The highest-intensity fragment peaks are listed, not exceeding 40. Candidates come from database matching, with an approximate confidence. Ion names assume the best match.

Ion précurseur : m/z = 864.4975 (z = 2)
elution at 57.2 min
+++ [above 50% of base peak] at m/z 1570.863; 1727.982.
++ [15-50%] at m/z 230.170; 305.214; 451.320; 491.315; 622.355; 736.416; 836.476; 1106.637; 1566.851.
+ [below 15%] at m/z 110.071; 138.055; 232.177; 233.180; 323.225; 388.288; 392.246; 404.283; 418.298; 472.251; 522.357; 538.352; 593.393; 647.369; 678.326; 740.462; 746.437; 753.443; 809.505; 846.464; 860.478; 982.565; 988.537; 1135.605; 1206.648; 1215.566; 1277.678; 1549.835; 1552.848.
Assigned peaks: y1 +K(+304.21) at 451.320, y2 +S at 538.352, y5 +GTL at 809.505, y8 +PAE at 1106.637, b1 +(+304.21)-S at 392.246, b2 +V at 491.315, b3 +M at 622.355, b10 at 1277.678, p at 1727.982, tag ion at 305.214
Possible sequences: {"(+304.21)-SVMPAEGTLSK(+304.21)": 0.95}
Theoretical neutral mass: 1726.9785 Da; Precursor error: +1.2 ppm; Matched intensity: 40%; Bonds covered: 6 of 10; Precursor neutral mass: 1726.980 Da; Order taken from the database: P4-E6, G7-L9
Probable second peptide in the scan: (+304.21)-VNEVNQFAAK(+304.21) (2+, m/z 864.50): y2 at 522.357, y3 at 593.393, b3 at 647.369, y4 at 740.462, b4 at 746.437, b5 at 860.478, y6 at 982.565, b6 at 988.537, b7 at 1135.605, b8 at 1206.648

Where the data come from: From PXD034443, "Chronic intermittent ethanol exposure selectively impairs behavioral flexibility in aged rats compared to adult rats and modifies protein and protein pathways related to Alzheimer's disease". The material is from Rattus norvegicus. Young adult (8 weeks) and aged (70 weeks) rats received ethanol or water by gavage every other day ten times, then were tested for spatial memory and behavioral flexibility. Hippocampal proteomes and phosphoproteomes were compared between ethanol- and water-treated rats within each age group using TMTpro multiplexing, with one plex per age group fractionated into many runs. Sample details: material: hippocampus; time: aged (70 weeks old at start); tmt mix: ethanol gavage and water gavage rats; fraction: 17. Proteins were subjected to digestion with trypsin. What were the spectra measured on? Q Exactive HF.